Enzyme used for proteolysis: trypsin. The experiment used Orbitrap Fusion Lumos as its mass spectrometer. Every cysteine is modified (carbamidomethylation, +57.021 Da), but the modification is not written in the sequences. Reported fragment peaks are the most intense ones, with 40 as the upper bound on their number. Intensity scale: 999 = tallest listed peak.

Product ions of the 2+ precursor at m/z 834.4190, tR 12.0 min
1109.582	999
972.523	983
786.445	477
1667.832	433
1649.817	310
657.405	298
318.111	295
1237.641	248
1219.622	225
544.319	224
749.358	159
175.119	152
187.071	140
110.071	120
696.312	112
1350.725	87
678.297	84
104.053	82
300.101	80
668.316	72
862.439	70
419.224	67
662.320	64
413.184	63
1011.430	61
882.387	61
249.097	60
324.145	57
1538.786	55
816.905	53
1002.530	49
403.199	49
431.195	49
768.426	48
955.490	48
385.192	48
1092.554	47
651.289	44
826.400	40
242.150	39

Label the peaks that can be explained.
1109.582 y9
972.523 y8
786.445 y7
1667.832 p
657.405 y6
318.111 b3
1237.641 y10
1219.622 y10-H2O
544.319 y5
175.119 y1
187.071 b2
110.071 H immonium
696.312 b6
1350.725 y11
678.297 b6-H2O
104.053 M immonium
300.101 b3-H2O
668.316 a6
413.184 b4-H2O
1011.430 b8
882.387 b7
324.145 internal HW
1538.786 y13
403.199 a4
431.195 b4
955.490 y8-NH3
1092.554 y9-NH3
242.150 internal LQ

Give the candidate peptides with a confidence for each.
1. EGMLQHWELGQALR, probability 0.99